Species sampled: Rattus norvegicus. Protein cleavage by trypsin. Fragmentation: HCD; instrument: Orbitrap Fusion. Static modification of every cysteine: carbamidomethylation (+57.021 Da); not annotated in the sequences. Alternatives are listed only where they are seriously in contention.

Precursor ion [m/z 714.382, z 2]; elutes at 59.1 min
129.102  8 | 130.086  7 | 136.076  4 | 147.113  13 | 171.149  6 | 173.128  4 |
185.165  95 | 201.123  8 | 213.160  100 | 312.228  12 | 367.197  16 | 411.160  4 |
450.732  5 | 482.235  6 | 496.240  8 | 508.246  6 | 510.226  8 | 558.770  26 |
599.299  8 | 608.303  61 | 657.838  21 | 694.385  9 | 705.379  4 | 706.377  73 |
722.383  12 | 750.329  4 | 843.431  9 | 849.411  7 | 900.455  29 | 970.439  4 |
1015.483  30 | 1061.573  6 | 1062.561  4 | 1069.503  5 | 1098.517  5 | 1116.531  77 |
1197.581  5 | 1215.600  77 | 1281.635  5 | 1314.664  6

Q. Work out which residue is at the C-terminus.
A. The residue is lysine (K).

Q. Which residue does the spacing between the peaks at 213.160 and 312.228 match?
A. gap=99.068; residue=valine (V); residue mass=99.068

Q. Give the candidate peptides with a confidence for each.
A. IVVTDGHPLEGYK, probability 99%

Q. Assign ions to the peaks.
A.
129.10  y1-H2O
130.09  y1-NH3
136.08  immonium Y
147.11  y1
173.13  VT-CO internal
185.17  a2
201.12  VT internal
213.16  b2
312.23  b3
367.20  y3
411.16  TDGH internal
450.73  y8 2+
496.24  y4
508.25  y9 2+
558.77  y10 2+
599.30  y11-H2O 2+
608.30  y11 2+
657.84  y12 2+
694.39  a7
705.38  prec-H2O 2+
706.38  y6
722.38  b7
843.43  y7
900.46  y8
1015.48  y9
1098.52  y10-H2O
1116.53  y10
1197.58  y11-H2O
1215.60  y11
1281.64  b12
1314.66  y12